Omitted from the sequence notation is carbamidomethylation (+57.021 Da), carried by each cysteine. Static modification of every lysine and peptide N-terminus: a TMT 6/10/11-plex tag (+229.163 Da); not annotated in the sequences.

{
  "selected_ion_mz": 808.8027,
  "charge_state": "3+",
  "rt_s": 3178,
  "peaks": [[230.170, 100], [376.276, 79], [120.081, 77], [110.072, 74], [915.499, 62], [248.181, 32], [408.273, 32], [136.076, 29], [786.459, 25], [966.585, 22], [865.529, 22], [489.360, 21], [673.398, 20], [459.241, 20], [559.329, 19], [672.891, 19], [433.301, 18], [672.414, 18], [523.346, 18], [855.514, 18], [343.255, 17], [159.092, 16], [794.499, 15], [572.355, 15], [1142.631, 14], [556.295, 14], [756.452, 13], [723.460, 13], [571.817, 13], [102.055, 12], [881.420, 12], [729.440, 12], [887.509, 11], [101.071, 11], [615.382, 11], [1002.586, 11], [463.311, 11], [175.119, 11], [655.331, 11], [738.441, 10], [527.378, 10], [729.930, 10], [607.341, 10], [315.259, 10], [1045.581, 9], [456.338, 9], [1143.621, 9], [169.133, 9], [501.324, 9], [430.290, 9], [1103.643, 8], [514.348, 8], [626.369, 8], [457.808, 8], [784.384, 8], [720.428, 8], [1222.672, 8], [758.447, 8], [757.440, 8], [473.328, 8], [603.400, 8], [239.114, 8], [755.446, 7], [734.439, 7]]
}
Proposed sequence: SIELNEPPLVHTAASLFK
Probability correct: 0.98
Mods: only the fixed ones | Formula: C106[13C]8H184N24[15N]2O31 | Share of listed intensity explained: 51% | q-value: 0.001 | Taxon: Homo sapiens | Precursor neutral mass: 2423.386 Da | Termini: one end was not made by the enzyme | Residues whose order the peaks leave open: S1-I2, P7-V10, S15-L16
Peak identities: 376.276 (y1), 523.346 (y2), 723.460 (y4), 794.499 (y5), 865.529 (y6), 966.585 (y7), 1103.643 (y8), 755.446 (y12++), 430.290 (b2), 559.329 (b3), 672.414 (b4), 786.459 (b5), 915.499 (b6), 887.509 (a6), 239.114 (internal-HT), 102.055 (immonium E), 110.072 (immonium H), 120.081 (immonium F), 230.170 (whole tag)

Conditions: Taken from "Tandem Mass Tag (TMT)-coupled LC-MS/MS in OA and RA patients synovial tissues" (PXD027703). Sample origin: Homo sapiens. Sample conditions: run type: fraction series; material: synovial tissue; mixed groups: rheumatoid arthritis pools and osteoarthritis pools; extract: high pH reversed-phase peptide fraction. The digestion used trypsin. Acquired on Q Exactive with HCD.